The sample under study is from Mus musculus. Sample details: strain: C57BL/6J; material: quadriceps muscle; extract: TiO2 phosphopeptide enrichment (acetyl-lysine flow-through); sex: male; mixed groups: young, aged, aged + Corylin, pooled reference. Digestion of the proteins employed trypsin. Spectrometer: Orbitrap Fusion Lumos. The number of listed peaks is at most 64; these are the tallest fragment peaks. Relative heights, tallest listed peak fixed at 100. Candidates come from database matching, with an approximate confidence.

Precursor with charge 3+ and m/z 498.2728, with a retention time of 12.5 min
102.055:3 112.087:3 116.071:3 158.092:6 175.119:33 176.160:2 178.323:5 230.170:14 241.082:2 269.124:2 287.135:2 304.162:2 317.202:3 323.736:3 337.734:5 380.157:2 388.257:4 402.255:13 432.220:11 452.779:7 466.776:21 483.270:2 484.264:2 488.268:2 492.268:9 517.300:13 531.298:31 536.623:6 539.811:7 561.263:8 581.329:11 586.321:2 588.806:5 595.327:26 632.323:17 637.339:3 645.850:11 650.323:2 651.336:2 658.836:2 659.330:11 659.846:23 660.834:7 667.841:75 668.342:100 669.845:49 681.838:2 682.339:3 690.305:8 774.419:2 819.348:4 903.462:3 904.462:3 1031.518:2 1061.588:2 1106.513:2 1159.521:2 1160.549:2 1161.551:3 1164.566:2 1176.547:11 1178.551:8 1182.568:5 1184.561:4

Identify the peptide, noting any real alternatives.
(+229.16)-SK(+229.16)EEEQQ(+0.98)R (0.99)

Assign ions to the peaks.
y1: 175.119
y2: 304.162
y3: 432.220
y4: 561.263
y5: 690.305
y6: 819.348
y7^2: 588.806
b1: 317.202
b2^2: 337.734
b3^2: 402.255
b4^2: 466.776
b5: 1061.588
b5^2: 531.298
b6^2: 595.327
b7^2: 659.846
y1-NH3: 158.092
y2-NH3: 287.135
b6-H2O^2: 586.321
b7-NH3^2: 651.336
p-H2O^3: 492.268
imm E: 102.055
imm R-NH3: 112.087
cleaved tag: 230.170

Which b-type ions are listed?
b1, b2, b3, b4, b5, b6 and b7.

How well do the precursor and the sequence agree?
The calculated m/z comes out at 498.2718, for an error of +2.1 ppm.

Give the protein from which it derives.
Myosin-2 (Myh2, G3UW82), residues 1268 to 1275 (other genes whose proteins hold it: 1).

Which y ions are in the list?
y1, y2, y3, y4, y5, y6 and y7.